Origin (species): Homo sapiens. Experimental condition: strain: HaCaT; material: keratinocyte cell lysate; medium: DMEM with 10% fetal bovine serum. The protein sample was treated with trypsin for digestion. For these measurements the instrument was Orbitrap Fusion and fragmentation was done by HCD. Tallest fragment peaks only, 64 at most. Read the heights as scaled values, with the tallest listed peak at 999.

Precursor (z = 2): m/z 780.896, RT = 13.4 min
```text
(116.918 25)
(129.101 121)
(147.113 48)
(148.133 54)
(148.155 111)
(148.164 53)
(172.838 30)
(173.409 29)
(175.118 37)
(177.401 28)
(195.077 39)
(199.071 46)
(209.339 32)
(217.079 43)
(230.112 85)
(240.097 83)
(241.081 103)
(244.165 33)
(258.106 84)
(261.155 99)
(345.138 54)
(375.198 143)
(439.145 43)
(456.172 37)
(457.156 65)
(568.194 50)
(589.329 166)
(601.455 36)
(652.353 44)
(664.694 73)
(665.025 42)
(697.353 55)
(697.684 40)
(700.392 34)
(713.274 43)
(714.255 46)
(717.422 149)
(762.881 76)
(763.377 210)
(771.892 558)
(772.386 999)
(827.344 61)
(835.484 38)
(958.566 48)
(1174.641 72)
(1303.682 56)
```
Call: QEESEQIKTLNNK, probability 0.99
PTMs: none; Molecular formula: C64H109N19O26; Theoretical neutral mass: 1559.7791 Da; Matched intensity: 71%; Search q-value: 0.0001; Protein: Keratin, type II cytoskeletal 7 (KRT7, P08729); Species: Homo sapiens
Assignments: y1-H2O 129.10, y1 147.11, a2 230.11, b2-H2O 240.10, b2-NH3 241.08, b2 258.11, y2 261.16, int. SEQ 345.14, y3 375.20, b4-H2O 456.17, b4-NH3 457.16, y5 589.33, y6-NH3 700.39, b6-H2O 713.27, b6-NH3 714.26, y6 717.42, precursor-H2O 2+ 771.89, precursor-NH3 2+ 772.39, b7-NH3 827.34, y8 958.57, y10 1174.64, y11 1303.68